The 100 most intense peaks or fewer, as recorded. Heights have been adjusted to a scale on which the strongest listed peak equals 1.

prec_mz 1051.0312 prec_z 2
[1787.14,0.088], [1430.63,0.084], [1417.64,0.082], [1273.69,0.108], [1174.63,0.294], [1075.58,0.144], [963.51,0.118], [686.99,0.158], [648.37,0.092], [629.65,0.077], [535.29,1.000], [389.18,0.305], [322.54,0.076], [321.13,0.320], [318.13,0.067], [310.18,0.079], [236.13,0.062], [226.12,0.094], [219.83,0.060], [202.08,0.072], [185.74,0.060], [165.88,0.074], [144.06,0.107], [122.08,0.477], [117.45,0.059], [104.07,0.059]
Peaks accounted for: 310.18 (y2+), 535.29 (y4+), 648.37 (y5+), 1075.58 (y9+), 1174.63 (y10+), 1273.69 (y11+), 226.12 (internal PQ), 389.18 (internal PQY)
Interpretation: DGVGDGQQAVVLANELPQYK
Probability: 0.90
PTMs: none
Calculated mass: 2100.0487 Da
Error: -0.4 ppm
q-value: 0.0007
Precursor neutral mass: 2100.048 Da
Stretches of unproven order: D1-A9, L12-E15, P17-Q18, Y19-K20

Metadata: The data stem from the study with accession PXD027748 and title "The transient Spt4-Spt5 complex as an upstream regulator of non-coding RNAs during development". The specimen is from Paramecium tetraurelia. Recorded for this sample: material: whole-cell extract; time: beginning of sexual cycle (meiosis); medium: WGP medium, then starved; extract: anti-FLAG immunoprecipitate. The digesting enzyme was trypsin. Recorded on Q Exactive.